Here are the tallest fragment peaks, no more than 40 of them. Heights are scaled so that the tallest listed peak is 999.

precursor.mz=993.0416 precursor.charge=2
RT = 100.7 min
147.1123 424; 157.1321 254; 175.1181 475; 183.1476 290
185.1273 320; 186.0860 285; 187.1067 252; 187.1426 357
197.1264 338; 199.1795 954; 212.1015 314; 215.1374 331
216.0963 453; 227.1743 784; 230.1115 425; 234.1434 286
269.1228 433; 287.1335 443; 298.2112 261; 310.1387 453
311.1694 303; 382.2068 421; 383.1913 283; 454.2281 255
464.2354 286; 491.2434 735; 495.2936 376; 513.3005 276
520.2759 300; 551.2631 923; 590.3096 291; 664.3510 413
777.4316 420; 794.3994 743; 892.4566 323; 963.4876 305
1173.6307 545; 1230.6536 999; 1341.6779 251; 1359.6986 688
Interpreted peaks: y1 = 147.1123, y2 = 234.1434, y4 = 464.2354, y5 = 551.2631, y6 = 664.3510, y7 = 777.4316, y8 = 892.4566, y9 = 963.4876, y11 = 1173.6307, y12 = 1230.6536, y13 = 1359.6986, b2 = 227.1743, b3 = 298.2112, b5 = 513.3005, y13-H2O = 1341.6779, b5-H2O = 495.2936, a2 = 199.1795, internal-IA-CO = 157.1321, internal-IA = 185.1273, internal-AN = 186.0860, internal-TI-CO = 187.1426, internal-TI-H2O = 197.1264, internal-TI = 215.1374, internal-NT = 216.0963, internal-ANT-H2O = 269.1228, internal-ANT = 287.1335
Candidate peptides:
1. LIANTIEGPLADLLSTESK - high, 99%
Modifications: none; Elemental formula: C87H149N21O31; Explained intensity: 68%; Bond coverage: 14 of 18; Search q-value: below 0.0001; Protein match: Alpha,alpha-trehalose-phosphate synthase (UDP-forming) (NITMOv2_2494, A0A0K2GE99); Protein positions: 44-62; Protein's organism: Nitrospira moscoviensis; Observed mass: 1984.069 Da

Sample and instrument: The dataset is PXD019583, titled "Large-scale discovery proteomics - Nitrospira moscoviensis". Organism(s): Nitrospira moscoviensis. Experimental condition: run type: fraction series; strain: M-1; genome: NZ_CP011801.1; material: cells; medium: NOB mineral salts medium with nitrite; setting: membrane bioreactor, steady state; extract: soluble protein fraction, high pH reversed-phase fractionated; fraction: high pH fraction 6. The digest was prepared with trypsin. Run on Q Exactive.